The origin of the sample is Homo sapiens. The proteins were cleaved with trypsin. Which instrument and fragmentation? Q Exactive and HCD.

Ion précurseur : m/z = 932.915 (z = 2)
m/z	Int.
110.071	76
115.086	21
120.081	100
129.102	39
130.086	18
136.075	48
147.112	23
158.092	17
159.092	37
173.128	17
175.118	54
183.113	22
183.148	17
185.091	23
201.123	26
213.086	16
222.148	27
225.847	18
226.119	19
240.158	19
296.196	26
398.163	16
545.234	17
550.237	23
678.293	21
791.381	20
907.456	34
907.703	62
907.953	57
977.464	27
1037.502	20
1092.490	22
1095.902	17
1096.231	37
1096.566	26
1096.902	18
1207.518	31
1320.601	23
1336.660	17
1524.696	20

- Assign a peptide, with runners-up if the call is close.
  DPQGFIN(deam)DWLQSQC(cam)R (0.99)

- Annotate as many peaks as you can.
  120.081,imm(F)
158.092,y1-NH3
159.092,imm(W)
175.118,y1
185.091,a2
213.086,b2
398.163,b4
545.234,b5
550.237,y4
678.293,y5
791.381,y6
977.464,y7
1092.490,y8
1207.518,y9
1320.601,y10
1524.696,y12

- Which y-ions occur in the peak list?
  y1, y4, y5, y6, y7, y8, y9, y10 and y12.

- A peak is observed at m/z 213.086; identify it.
  The peak at m/z 213.086 belongs to b2, i.e. the first 2 residues (DP), charge 1+.

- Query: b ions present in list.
  b2, b4 and b5.

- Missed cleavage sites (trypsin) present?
  No missed sites.